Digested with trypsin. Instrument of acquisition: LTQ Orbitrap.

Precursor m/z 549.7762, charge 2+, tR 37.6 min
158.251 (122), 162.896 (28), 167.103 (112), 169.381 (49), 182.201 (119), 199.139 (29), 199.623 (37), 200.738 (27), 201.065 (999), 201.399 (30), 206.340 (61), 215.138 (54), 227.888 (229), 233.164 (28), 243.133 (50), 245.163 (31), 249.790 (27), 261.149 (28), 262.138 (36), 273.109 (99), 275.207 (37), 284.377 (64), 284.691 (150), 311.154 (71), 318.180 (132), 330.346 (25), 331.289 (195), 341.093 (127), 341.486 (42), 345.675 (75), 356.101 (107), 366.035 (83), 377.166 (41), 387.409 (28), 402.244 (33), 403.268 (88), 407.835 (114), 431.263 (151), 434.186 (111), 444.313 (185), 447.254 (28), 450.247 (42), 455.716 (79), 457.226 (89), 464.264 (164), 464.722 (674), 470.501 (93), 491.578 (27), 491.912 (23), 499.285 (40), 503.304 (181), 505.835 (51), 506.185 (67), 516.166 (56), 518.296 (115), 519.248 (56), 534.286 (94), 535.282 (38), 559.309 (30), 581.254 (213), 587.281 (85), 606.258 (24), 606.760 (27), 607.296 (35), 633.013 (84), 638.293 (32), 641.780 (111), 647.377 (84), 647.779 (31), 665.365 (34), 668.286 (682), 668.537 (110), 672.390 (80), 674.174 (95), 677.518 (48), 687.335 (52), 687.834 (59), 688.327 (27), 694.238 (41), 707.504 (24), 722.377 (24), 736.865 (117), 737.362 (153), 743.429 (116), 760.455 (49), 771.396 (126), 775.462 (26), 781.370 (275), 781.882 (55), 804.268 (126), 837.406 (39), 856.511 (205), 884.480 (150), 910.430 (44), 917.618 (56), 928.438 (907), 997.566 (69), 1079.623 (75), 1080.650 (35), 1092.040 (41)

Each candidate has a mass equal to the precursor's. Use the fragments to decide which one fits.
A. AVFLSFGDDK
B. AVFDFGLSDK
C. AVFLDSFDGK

Choice A, AVFLSFGDDK.

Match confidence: 99%
Peak labels: y2+ = 262.14 | b3+ = 318.18 | y3+ = 377.17 | a4+ = 403.27 | b4+ = 431.26 | y4+ = 434.19 | y8-H2O++ = 455.72 | y8++ = 464.72 | b5+ = 518.30 | y5+ = 581.25 | b6+ = 665.37 | y6+ = 668.29 | y7+ = 781.37 | b8+ = 837.41 | y8-H2O+ = 910.43 | y8+ = 928.44